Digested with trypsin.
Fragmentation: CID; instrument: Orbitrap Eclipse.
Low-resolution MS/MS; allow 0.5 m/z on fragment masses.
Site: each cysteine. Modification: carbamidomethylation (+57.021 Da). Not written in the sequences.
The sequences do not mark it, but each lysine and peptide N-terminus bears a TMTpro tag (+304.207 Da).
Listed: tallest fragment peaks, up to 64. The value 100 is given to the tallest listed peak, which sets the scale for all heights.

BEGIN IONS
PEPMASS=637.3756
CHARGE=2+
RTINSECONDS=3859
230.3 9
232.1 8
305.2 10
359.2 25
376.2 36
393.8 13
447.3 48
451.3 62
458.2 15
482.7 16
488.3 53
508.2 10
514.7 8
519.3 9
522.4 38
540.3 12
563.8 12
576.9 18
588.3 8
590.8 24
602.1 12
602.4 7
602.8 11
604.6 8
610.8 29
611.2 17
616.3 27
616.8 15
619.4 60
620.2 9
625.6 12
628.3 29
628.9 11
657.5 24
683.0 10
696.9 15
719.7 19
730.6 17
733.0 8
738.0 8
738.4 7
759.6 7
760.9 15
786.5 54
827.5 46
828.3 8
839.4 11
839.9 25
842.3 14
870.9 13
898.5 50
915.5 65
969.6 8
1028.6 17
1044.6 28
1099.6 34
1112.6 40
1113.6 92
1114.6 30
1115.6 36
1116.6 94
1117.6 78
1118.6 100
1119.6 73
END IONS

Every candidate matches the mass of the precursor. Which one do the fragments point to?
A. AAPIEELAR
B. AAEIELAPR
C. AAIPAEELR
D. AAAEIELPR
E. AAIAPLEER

AAPIEELAR, candidate A. In terms of matched b and y ions, the counts are 12 for A, 5 for B, 6 for C, 7 for D and 5 for E.

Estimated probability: 99%
Peak identities:
mz,ion
359.2,y3+
488.3,y4+
827.5,y7+
898.5,y8+
376.2,b1+
447.3,b2+
657.5,b4+
786.5,b5+
915.5,b6+
1028.6,b7+
1099.6,b8+
628.3,precursor-H2O++
828.3,y7+ M+1